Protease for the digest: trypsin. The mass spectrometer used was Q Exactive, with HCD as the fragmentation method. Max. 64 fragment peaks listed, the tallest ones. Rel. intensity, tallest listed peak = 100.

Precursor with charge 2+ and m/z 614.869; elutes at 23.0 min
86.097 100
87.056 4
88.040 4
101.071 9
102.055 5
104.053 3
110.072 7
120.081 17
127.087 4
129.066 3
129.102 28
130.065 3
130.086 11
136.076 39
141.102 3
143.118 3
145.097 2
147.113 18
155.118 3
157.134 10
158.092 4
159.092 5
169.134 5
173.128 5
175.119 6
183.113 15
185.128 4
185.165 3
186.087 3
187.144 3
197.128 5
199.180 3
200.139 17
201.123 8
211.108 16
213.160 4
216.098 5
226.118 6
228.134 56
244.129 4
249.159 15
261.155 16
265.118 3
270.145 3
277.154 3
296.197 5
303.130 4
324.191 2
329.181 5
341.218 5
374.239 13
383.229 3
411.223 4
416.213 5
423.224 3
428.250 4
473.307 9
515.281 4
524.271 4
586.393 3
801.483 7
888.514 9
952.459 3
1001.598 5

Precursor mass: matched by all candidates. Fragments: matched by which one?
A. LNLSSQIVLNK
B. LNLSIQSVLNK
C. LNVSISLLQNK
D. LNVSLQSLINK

A. Looking at matched b and y ions, we get 12 for A, 10 for B, 4 for C and 5 for D.

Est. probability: 99%
Fragment assignments: 86.10 immonium L/I, 228.13 b2, 129.10 y1-H2O, 147.11 y1, 200.14 a2, 261.16 y2, 211.11 b2-NH3, 183.11 int(LS-H2O), 374.24 y3, 130.09 y1-NH3, 888.51 y8, 473.31 y4, 101.07 immonium Q, 201.12 int(LS), 801.48 y7, 216.10 int(SQ), 416.21 int(LSSQ), 341.22 b3, 173.13 int(LS-CO), 1001.60 y9, 329.18 int(SQI), 428.25 b4, 213.16 int(IV), 515.28 b5, 244.13 y2-NH3, 411.22 b4-NH3, 303.13 int(SSQ), 87.06 immonium N, 586.39 y5, 185.17 int(IV-CO), 324.19 b3-NH3